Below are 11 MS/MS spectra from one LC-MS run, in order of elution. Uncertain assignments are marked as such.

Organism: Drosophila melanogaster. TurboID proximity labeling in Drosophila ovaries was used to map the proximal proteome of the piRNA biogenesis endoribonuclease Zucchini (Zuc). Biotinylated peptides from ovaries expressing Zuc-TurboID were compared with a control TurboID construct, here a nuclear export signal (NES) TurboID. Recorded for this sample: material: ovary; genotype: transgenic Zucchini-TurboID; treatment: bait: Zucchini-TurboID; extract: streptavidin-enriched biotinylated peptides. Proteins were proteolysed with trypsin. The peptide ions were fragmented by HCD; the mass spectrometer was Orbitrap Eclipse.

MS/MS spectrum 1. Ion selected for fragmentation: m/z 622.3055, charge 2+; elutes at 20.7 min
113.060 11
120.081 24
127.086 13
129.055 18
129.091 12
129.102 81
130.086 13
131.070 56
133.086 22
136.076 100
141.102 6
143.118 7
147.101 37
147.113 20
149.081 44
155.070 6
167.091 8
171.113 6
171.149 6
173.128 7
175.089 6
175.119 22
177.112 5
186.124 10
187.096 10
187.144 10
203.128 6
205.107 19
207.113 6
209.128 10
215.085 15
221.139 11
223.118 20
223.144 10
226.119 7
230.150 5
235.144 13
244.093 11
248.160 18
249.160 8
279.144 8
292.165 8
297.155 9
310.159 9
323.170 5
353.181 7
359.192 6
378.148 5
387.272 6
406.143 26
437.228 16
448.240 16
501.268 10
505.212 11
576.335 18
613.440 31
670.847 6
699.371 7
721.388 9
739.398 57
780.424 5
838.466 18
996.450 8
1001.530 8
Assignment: C(+39.99)VYVYKAETK 75%
Assigned peaks: 136.076 (Y immonium), 129.102 (y1-18), 739.398 (y6), 406.143 (b3), 147.113 (y1), 248.160 (y2), 576.335 (y5), 838.466 (y7), 448.240 (y4), 215.085 (a2), 130.086 (y1-17), 505.212 (b4), 501.268 (y8^2), 721.388 (y6-18), 1001.530 (y8), 996.450 (b8), 359.192 (y3-18), 230.150 (y2-18), 378.148 (a3)

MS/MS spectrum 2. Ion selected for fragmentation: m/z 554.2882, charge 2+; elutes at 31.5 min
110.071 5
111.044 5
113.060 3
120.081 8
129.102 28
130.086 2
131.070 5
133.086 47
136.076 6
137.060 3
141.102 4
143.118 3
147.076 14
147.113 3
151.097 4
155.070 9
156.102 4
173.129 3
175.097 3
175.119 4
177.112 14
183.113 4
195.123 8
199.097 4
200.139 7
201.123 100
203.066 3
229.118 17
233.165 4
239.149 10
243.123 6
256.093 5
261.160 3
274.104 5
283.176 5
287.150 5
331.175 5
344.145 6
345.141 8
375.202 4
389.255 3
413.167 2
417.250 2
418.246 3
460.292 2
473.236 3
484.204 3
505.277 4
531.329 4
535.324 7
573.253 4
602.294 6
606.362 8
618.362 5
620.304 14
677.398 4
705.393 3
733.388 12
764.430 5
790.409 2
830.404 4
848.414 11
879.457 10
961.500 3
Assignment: DIDSAAKFIGA 99%
Modified residues: none
Elemental formula: C49H78N12O17
Matched intensity: 49%
Cleavage: one end was not made by the enzyme
Assigned peaks: 201.123 (a2), 229.118 (b2), 147.076 (y2), 848.414 (b8), 879.457 (y9), 345.141 (int(DSAA)), 606.362 (y6), 120.081 (F immonium), 535.324 (y5), 200.139 (int(AK)), 344.145 (b3), 764.430 (y8), 274.104 (int(DSA)), 256.093 (int(DSA-18)), 830.404 (b8-18), 573.253 (b6), 233.165 (int(FI-28)), 677.398 (y7), 418.246 (int(AAKF)), 203.066 (int(DS)), 261.160 (int(FI)), 961.500 (b9), 389.255 (int(KFI)), 484.204 (b5-18), 460.292 (int(AKFI)), 413.167 (b4-18)

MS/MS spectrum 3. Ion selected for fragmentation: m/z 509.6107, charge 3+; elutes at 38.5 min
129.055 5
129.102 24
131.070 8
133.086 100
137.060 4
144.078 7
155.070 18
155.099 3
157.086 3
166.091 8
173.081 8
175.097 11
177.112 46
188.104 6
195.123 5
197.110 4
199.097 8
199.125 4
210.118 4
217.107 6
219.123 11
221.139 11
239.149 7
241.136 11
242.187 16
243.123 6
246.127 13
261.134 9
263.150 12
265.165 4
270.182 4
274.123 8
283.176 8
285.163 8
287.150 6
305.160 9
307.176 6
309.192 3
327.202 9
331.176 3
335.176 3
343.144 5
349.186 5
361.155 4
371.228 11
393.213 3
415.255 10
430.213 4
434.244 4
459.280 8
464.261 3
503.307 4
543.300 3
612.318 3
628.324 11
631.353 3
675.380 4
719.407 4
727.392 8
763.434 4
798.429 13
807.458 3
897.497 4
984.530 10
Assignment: (+57.02)-VLC(+57.02)LSVAVGHVGMK 70%
Assigned peaks: 129.102 (a1), 242.187 (a2), 798.429 (y8), 628.324 (y6), 984.530 (y10), 727.392 (y7), 270.182 (b2), 434.244 (y4), 897.497 (y9), 430.213 (b3), 612.318 (b5-18), 335.176 (y3), 543.300 (b4)

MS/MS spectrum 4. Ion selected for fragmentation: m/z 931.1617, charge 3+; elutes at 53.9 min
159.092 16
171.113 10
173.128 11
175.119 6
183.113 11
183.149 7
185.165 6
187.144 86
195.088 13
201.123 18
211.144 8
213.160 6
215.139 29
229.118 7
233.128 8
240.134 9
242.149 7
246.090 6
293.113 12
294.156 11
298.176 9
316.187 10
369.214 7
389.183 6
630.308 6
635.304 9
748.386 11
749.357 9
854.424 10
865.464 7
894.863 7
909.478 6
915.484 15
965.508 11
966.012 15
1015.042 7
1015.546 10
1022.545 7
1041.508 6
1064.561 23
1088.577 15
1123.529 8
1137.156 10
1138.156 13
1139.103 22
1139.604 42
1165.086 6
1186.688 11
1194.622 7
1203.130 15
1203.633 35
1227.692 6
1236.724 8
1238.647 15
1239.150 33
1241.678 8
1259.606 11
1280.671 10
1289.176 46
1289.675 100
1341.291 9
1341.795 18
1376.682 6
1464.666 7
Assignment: TITAQTFVIAVGGRPRYPDIPGAVEY 90%
Modified residues: none
Elemental formula: C128H199N33O37
Matched intensity: 62%
Cleavage: one end was not made by the enzyme
Assigned peaks: 1289.675 (y24^2 M+1), 187.144 (a2), 1289.176 (y24^2), 1139.604 (y21^2 M+1), 1203.633 (y22^2 M+1), 1239.150 (y23^2 M+1), 215.139 (b2), 1139.103 (y21^2), 1203.130 (y22^2), 1238.647 (y23^2), 1088.577 (y20^2), 966.012 (y18^2 M+1), 293.113 (y2-18), 748.386 (y7), 965.508 (y18^2), 316.187 (b3), 1280.671 (y24-17^2), 1015.546 (y19^2 M+1), 298.176 (b3-18), 635.304 (y6), 1241.678 (b13-18), 1123.529 (y10), 369.214 (b4-18), 1022.545 (b19^2), 1015.042 (y19^2), 1194.622 (y22-17^2), 1376.682 (y12)

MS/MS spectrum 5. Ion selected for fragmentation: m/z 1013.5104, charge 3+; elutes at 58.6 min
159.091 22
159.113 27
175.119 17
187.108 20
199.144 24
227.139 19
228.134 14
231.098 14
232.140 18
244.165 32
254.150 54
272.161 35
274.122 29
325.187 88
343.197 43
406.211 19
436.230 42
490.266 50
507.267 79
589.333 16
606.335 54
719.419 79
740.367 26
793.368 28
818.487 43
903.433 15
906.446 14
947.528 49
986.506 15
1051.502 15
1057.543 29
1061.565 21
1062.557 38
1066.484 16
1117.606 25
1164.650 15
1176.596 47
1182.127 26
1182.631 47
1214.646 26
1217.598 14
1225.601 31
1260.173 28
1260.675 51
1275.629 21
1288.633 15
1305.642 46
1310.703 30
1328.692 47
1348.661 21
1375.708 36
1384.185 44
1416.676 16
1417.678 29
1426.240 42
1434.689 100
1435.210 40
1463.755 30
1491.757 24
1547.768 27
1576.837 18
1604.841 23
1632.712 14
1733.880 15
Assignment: (+57.02)-ITAFVPRDGSLNYIEENDEVLVAGFGR 70%
Assigned peaks: 1434.689 (y13), 325.187 (b3-18), 507.267 (y5), 719.419 (y7), 606.335 (y6), 254.150 (b2-18), 490.266 (b4), 947.528 (y9), 1176.596 (y11), 1328.692 (b12), 1305.642 (y12), 1384.185 (y25^2), 343.197 (b3), 818.487 (y8), 436.230 (y4), 1062.557 (y10), 272.161 (b2), 244.165 (a2), 1225.601 (y22^2), 1463.755 (a13), 1547.768 (y14), 1214.646 (b11), 1491.757 (b13), 1604.841 (b14), 1348.661 (y24^2), 1576.837 (a14), 232.140 (y2), 175.119 (y1), 589.333 (b5), 1416.676 (y13-18), 1733.880 (b15), 228.134 (int(LN))

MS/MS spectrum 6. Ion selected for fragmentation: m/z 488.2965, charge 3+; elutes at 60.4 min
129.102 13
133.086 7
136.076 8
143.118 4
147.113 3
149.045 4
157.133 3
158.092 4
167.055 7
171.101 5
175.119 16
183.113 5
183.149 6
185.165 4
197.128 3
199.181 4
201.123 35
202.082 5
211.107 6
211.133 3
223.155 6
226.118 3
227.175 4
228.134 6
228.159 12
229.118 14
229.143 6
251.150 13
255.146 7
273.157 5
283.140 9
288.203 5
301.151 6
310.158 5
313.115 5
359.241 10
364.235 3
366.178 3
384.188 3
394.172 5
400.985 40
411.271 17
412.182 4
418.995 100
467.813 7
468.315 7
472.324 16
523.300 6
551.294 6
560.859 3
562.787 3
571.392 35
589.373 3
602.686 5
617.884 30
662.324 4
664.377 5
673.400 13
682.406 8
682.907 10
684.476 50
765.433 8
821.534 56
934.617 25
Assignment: VQ(+0.98)GGSVLHLVLALR 99%
Modified residues: deamidation on Q2
Elemental formula: C66H115N19O18
Matched intensity: 55%
Assigned peaks: 821.534 (y7), 684.476 (y6), 201.123 (a2), 571.392 (y5), 617.884 (y12^2), 934.617 (y8), 411.271 (y7^2), 175.119 (y1), 472.324 (y4), 229.118 (b2), 673.400 (y13-18^2), 251.150 (int(LH)), 359.241 (y3), 682.907 (y13^2 M+1), 682.406 (y13^2), 468.315 (y8^2 M+1), 467.813 (y8^2), 301.151 (int(GGSV)), 211.107 (b2-18), 223.155 (int(LH-28)), 288.203 (y2), 202.082 (int(GGS)), 412.182 (b5-18), 158.092 (y1-17), 560.859 (y10^2), 364.235 (int(LHL)), 589.373 (y11^2)

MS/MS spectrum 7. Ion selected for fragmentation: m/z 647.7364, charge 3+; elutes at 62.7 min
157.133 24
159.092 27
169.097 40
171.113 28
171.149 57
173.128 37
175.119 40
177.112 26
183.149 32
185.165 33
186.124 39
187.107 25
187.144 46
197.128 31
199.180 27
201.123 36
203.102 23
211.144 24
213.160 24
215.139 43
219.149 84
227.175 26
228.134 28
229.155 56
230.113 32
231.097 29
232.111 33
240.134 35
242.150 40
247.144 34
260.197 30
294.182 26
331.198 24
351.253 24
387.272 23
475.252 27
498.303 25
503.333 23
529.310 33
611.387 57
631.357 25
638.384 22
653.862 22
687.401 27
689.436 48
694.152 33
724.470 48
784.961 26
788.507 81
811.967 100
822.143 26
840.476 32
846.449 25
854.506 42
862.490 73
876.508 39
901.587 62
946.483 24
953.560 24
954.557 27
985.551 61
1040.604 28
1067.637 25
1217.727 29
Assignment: KQQILLSTQLVK(+57.02)MILK 55%; or KQQILLSTQLVKM(+57.02)ILK 15%
Positional isomers that this scan does not fully resolve.
Assigned peaks for the first candidate: 788.507 (y6), 901.587 (y7), 611.387 (b5), 689.436 (y5), 724.470 (b6), 187.144 (y3^2), 240.134 (b2-17), 260.197 (y2), 1217.727 (y10), 1040.604 (b9), 784.961 (b13^2), 498.303 (b4)

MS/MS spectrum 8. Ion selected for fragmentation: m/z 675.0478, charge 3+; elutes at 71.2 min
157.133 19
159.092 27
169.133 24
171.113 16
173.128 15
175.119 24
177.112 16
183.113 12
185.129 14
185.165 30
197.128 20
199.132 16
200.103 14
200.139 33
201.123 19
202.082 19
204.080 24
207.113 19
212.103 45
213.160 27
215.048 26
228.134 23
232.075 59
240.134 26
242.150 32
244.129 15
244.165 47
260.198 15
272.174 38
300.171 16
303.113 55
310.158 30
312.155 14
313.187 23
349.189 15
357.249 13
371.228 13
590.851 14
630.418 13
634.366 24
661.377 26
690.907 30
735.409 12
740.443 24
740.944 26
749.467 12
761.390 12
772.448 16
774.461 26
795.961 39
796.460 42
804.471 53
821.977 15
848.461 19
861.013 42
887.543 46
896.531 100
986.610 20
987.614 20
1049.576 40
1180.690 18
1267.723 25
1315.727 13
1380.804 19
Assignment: AC(+57.02)AIQVLSH(+57.02)VLLNFKPR 90%
Modified residues: carbamidomethylation on C2 and carbamidomethylation on H9
Elemental formula: C91H151N27O23S
Matched intensity: 64%
Assigned peaks: 896.531 (y15^2), 232.075 (b2), 303.113 (b3), 804.471 (y13^2), 887.543 (y7), 861.013 (y14^2), 796.460 (y13-17^2 M+1), 795.961 (y13-17^2), 272.174 (y2), 200.139 (int(QV-28)), 242.150 (int(IQ)), 690.907 (y11^2), 185.165 (int(VL-28)), 213.160 (int(VL)), 661.377 (y5), 774.461 (y6), 740.944 (y12^2 M+1), 1267.723 (y10), 175.119 (y1), 204.080 (a2), 634.366 (y10^2), 740.443 (y12^2), 228.134 (int(QV)), 313.187 (int(AIQ)), 987.614 (y8 M+1), 986.610 (y8), 157.133 (int(AI-28)), 1380.804 (y11), 201.123 (int(LS)), 1180.690 (y9), 173.128 (int(LS-28)), 590.851 (y9^2), 185.129 (int(AI)), 183.113 (int(LS-18))

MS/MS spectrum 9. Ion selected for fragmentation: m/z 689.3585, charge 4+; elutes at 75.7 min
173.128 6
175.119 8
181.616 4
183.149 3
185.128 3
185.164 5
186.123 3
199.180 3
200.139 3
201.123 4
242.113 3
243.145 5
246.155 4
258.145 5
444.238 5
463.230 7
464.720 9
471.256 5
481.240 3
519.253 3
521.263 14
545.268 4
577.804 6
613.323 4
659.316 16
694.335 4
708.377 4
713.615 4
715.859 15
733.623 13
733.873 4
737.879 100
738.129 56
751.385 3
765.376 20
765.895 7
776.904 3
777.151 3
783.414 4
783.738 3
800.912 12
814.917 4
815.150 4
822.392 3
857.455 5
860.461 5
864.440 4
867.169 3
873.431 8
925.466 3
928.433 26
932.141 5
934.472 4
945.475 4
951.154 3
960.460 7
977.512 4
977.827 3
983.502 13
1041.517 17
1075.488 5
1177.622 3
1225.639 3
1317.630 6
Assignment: (+57.02)-M(+15.99)RYVAAYLLAVLGGKDSPANSDLEK 25%
Assigned peaks: 928.433 (b7), 765.376 (b6), 1041.517 (b8), 659.316 (y13^2), 715.859 (y14^2), 521.263 (b8^2), 800.912 (y16^2), 464.720 (b7^2), 873.431 (y8), 960.460 (y9), 1317.630 (y13), 577.804 (b9^2), 258.145 (y2-18), 1075.488 (y10), 857.455 (y17^2), 243.145 (int(GGK)), 694.335 (b5), 613.323 (b10^2), 864.440 (b7-64), 1225.639 (b10)

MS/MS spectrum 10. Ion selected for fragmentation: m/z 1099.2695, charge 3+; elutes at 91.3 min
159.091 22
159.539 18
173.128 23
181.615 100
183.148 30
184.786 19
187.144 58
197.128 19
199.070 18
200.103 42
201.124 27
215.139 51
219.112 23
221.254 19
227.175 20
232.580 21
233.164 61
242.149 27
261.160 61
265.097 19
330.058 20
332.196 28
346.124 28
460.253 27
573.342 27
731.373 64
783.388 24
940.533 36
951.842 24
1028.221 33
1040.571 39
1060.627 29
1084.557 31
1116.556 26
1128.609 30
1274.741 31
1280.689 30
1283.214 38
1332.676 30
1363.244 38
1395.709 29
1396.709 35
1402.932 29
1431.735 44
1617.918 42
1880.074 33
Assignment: LFAQIEQGQTVQAYVETLTLSKMMPLLLK at M+2 90%
Modified residues: none
Elemental formula: C150H249N35O43S2
Matched intensity: 34%
Assigned peaks: 233.164 (a2), 261.160 (b2), 187.144 (y3^2), 1617.918 (y14), 940.533 (y16^2), 1396.709 (b13-18), 1880.074 (y16), 1274.741 (y11), 1395.709 (b25-18^2), 1060.627 (y9), 332.196 (b3), 573.342 (b5), 460.253 (b4), 1116.556 (b10)

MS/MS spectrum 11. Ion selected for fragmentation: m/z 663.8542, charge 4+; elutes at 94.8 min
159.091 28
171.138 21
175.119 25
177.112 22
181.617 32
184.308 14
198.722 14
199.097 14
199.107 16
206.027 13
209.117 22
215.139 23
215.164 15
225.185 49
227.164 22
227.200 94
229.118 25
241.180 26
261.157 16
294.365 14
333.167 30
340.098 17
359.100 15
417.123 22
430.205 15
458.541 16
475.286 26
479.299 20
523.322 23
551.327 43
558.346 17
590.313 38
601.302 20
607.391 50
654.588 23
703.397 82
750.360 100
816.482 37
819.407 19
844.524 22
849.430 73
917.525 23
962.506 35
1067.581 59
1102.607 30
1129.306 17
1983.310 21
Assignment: RYAMLDVLNTGAMIGQTLIDLTNK at M+1 90%
Modified residues: none
Elemental formula: C115H195N31O36S2
Matched intensity: 33%
Assigned peaks: 750.360 (b6), 703.397 (y6), 849.430 (b7), 590.313 (y5), 816.482 (y7), 962.506 (b8), 1102.607 (y10), 475.286 (y4), 917.525 (y8), 261.157 (y2)